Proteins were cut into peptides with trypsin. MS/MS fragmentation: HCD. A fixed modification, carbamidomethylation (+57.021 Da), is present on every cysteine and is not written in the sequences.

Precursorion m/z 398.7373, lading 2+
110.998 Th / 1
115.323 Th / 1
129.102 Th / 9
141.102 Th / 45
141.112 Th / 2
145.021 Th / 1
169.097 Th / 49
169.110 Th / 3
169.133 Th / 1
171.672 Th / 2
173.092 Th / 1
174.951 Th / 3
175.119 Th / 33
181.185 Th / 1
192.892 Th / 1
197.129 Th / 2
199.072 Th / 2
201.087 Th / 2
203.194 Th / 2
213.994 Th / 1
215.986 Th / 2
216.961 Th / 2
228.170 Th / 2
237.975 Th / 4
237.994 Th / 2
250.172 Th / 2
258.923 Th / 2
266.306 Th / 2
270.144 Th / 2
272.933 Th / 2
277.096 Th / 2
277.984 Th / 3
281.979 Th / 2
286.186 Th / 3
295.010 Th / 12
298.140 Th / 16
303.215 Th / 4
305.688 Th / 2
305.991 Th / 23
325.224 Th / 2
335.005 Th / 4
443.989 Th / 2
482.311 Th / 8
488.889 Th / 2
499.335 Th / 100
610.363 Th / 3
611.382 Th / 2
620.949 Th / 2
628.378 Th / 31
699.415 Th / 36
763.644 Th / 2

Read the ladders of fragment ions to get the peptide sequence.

The precursor has m/z 398.7373 and charge 2+, which gives a neutral mass of 795.460 Da.

Here is the y series, read from the C-terminus and starting from water plus a proton (19.018):
y1 175.119: +156.101 = R
y2 303.215: +128.096 = K
y4 499.335: +196.120 = a gap, perhaps P + V
y5 628.378: +129.043 = E
y6 699.415: +71.037 = A
The last y ion falls 97.05 short of MH+, which corresponds to P

b series | from N-terminus | start H+ (1.007):
b2 169.097: +168.090 = a gap, perhaps A + P
b3 298.140: +129.043 = E

Combined: PAE<gap 196.120>KR. These steps give only the mass of each gap.

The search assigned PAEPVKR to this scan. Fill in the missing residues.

PV accounts for the 196.120 gap (calc. 196.121).
Total: 795.460 Da calculated, 795.460 Da from the precursor.

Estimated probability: 98%
Peak assignments:
mz,ion
141.102,a2
169.097,b2
169.133,int. PV-CO
173.092,int. AE-CO
175.119,y1
197.129,int. PV
201.087,int. AE
228.170,int. VK
250.172,y4(2+)
270.144,a3
286.186,y2-NH3
298.140,b3
303.215,y2
305.688,y5-H2O(2+)
325.224,int. PVK
482.311,y4-NH3
499.335,y4
610.363,y5-H2O
628.378,y5
699.415,y6